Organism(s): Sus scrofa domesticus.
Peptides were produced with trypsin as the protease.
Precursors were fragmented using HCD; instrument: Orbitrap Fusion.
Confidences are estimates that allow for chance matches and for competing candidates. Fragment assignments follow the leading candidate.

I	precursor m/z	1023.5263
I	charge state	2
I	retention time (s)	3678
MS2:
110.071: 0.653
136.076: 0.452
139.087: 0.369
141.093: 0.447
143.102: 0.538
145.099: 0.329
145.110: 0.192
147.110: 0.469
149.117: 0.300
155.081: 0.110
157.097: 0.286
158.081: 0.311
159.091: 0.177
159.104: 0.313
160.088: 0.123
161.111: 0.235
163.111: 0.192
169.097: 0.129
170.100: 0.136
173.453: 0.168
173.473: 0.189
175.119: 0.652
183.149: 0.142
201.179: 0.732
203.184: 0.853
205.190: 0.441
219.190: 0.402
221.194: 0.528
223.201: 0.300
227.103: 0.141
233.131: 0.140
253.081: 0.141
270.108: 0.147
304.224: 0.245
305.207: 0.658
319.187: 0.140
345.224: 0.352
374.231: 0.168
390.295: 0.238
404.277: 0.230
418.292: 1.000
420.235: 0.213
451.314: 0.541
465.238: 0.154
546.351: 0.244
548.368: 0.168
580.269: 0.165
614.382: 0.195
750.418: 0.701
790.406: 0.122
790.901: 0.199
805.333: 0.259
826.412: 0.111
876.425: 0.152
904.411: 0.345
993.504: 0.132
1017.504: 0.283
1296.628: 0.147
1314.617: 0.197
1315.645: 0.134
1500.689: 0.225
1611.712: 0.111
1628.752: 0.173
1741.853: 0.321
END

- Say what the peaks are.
  175.119 = y1 | 345.224 = y3 | 750.418 = y6 | 993.504 = y8 | 1314.617 = y11 | 1500.689 = y13 | 1628.752 = y14 | 418.292 = b1 | 546.351 = b2 | 1296.628 = b9 | 1611.712 = y14-NH3 | 1741.853 = b13-NH3 | 390.295 = a1 | 136.076 = imm. Y

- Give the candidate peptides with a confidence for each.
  {"[+304.2054]-IQGQ[+0.9840]GTYQDYLEGLR": "highly likely"}

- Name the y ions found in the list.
  y1, y3, y6, y8, y11, y13 and y14.